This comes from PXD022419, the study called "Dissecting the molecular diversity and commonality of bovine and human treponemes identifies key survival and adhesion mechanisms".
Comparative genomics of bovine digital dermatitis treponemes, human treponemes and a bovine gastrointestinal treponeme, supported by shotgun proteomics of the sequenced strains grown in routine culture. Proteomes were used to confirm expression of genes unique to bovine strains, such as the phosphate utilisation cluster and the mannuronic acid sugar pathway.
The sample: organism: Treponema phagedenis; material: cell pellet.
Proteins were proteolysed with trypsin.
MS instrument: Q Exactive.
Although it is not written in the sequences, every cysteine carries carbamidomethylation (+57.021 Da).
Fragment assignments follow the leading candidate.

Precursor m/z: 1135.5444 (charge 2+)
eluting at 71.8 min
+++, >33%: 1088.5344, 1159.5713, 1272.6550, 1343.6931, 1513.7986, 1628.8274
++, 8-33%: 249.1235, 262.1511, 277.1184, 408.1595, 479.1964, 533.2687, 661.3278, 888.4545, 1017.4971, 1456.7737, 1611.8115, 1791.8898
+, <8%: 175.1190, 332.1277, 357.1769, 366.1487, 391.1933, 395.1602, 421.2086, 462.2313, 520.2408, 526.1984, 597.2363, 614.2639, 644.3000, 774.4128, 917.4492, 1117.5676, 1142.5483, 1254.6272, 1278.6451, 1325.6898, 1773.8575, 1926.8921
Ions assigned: 175.1190 (y1); 249.1235 (a2); 262.1511 (y2); 277.1184 (b2); 332.1277 (int EMA); 357.1769 (int ENL); 366.1487 (int MAY); 391.1933 (y3); 408.1595 (b3); 462.2313 (y4); 479.1964 (b4); 533.2687 (y5); 644.3000 (y6-NH3); 661.3278 (y6); 774.4128 (y7); 888.4545 (y8); 1017.4971 (y9); 1088.5344 (y10); 1142.5483 (y11-NH3); 1159.5713 (y11); 1272.6550 (y12); 1325.6898 (y13-H2O); 1343.6931 (y13); 1456.7737 (y14); 1513.7986 (y15); 1611.8115 (y16-NH3); 1628.8274 (y16); 1791.8898 (y17)
Putative peptide: FEMAYN(+0.98)GIAIAAENLQAAESR
Estimated probability: 99%
PTMs: deamidation on N6 | Calculated monoisotopic mass: 2269.0685 Da | Backbone bonds with an ion: 19 of 20 | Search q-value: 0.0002 | Precursor neutral mass: 2269.074 Da